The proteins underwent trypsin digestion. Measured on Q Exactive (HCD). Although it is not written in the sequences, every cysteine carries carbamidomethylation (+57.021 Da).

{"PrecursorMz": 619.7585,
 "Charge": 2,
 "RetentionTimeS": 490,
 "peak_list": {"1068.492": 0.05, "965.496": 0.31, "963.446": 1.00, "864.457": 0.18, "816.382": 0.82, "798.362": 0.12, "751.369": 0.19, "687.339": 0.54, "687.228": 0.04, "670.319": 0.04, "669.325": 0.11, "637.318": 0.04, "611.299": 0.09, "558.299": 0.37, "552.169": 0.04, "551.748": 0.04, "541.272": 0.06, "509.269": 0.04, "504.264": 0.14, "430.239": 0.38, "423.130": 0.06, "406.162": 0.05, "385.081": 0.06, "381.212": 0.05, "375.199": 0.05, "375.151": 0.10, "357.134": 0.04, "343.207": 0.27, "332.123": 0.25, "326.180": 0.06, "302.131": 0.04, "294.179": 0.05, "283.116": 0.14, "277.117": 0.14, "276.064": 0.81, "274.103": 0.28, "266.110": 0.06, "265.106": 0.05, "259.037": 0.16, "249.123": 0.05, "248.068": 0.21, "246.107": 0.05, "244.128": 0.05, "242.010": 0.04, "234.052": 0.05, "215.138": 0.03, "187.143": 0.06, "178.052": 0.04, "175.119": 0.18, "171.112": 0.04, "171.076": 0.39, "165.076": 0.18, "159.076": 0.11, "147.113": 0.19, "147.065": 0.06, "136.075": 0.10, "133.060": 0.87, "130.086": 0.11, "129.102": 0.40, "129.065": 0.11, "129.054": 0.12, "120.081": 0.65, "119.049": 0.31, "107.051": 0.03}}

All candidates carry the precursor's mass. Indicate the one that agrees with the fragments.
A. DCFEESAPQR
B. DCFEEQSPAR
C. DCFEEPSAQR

The peptide is DCFEEQSPAR (B).

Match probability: 0.99
Fragment matches: {"y1": 175.119, "y3": 343.207, "y4": 430.239, "y5": 558.299, "y6": 687.339, "y7": 816.382, "y8": 963.446, "b2": 276.064, "b3": 423.130, "b4": 552.169, "y3-NH3": 326.180, "y5-NH3": 541.272, "y6-H2O": 669.325, "y6-NH3": 670.319, "y7-H2O": 798.362, "a2": 248.068, "internal FE-CO": 249.123, "internal FE": 277.117, "internal FEE": 406.162, "F immonium": 120.081}